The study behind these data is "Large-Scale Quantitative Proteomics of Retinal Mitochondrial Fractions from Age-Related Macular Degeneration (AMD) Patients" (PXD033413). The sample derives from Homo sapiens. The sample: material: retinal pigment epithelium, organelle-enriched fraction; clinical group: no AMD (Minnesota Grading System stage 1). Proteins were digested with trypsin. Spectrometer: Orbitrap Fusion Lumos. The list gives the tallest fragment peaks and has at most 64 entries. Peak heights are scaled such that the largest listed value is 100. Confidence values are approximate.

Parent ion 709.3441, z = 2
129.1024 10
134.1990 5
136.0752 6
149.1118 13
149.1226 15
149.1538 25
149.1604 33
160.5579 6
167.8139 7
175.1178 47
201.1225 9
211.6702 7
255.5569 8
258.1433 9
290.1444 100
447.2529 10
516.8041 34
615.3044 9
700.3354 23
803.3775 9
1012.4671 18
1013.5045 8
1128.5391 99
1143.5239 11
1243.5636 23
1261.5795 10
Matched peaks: y1+ 175.1178, y2+ 290.1444, y5+ 615.3044, b3+ 258.1433, b8+ 803.3775, b10+ 1013.5045, b11+ 1128.5391, b12+ 1243.5636, y9-NH3+ 1012.4671, y10-NH3+ 1143.5239, precursor-H2O++ 700.3354
Putative peptide: SAVMSGNRPLDDR 90%
Modified residues: none
Molecular formula: C56H96N20O21S
Monoisotopic mass: 1416.6780 Da
Mass error: -3.0 ppm
Matched intensity: 64%
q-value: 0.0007
Taxon: Homo sapiens
Neutral mass: 1416.674 Da
Stretches of unproven order: S1-V3, M4-R8, P9-L10